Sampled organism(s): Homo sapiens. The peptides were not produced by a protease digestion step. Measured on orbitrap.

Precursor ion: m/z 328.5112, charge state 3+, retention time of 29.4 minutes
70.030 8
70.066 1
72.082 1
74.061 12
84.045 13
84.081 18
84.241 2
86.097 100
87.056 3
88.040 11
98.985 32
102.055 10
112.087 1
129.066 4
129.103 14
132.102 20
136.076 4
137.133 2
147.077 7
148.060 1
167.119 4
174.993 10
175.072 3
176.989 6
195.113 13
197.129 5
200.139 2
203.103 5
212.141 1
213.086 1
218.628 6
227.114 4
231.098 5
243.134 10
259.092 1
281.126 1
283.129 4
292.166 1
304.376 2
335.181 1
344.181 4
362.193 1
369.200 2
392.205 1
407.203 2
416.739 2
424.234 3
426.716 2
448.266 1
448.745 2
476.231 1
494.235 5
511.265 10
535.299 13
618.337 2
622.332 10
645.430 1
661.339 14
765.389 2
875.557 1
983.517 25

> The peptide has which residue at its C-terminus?
It is leucine or isoleucine (L/I).

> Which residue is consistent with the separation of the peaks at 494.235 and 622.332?
The peaks are 128.097 apart, matching lysine (K) with residue mass 128.095.

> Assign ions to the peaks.
74.06 immonium T, 84.05 immonium E-H2O, 84.08 immonium K-NH3, 86.10 immonium L/I, 102.06 immonium E, 112.09 immonium R-NH3, 132.10 y1, 136.08 immonium Y, 147.08 a2, 175.07 b2, 243.13 y2-H2O, 344.18 y3-H2O, 362.19 y3, 407.20 int SRY, 426.72 b7^2, 448.27 int RYK, 448.75 y7^2, 476.23 b4-H2O, 494.24 b4, 535.30 int SRYK, 622.33 b5, 983.52 p

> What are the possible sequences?
SSRYKTEL - 0.95

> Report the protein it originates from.
mRNA decay activator protein ZFP36L1 (ZFP36L1, Q07352), residues 112 to 119.

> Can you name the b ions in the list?
b2, b4, b5 and b7.